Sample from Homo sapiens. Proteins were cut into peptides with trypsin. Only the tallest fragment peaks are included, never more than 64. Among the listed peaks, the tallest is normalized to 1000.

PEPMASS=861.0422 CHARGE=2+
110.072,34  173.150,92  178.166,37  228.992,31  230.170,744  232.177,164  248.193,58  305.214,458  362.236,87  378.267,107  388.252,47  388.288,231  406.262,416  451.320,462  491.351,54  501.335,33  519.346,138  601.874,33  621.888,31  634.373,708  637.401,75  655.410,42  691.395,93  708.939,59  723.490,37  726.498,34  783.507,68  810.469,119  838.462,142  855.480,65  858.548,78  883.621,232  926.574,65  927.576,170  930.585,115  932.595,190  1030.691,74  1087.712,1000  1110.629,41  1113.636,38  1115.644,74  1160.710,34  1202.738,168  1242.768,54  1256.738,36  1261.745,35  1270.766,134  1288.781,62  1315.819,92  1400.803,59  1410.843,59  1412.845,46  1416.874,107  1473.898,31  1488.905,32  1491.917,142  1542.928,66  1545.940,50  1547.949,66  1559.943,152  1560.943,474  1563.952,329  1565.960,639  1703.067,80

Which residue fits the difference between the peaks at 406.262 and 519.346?
Gap 113.084: leucine or isoleucine (L/I), residue mass 113.084.

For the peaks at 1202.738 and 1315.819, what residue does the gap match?
The observed gap, 113.081, agrees with the residue mass of leucine or isoleucine (L/I), 113.084.

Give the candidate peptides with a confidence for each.
[TMTpro]-TLDGFK[TMTpro]K[TMTpro]
Match confidence: confident, 99%

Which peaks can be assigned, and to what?
451.320 is y1, 883.621 is y2, 1030.691 is y3, 1087.712 is y4, 1202.738 is y5, 601.874 is y5 2+, 1315.819 is y6, 406.262 is b1, 519.346 is b2, 634.373 is b3, 691.395 is b4, 838.462 is b5, 1270.766 is b6, 501.335 is b2-H2O, 378.267 is a1, 491.351 is a2, 810.469 is a5, 1242.768 is a6, 637.401 is GFK[TMTpro] internal, 305.214 is cleaved tag

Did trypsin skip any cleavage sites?
Yes; the enzyme missed 1, after K6.

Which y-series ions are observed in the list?
y1, y2, y3, y4, y5 and y6.

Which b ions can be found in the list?
b1, b2, b3, b4, b5 and b6.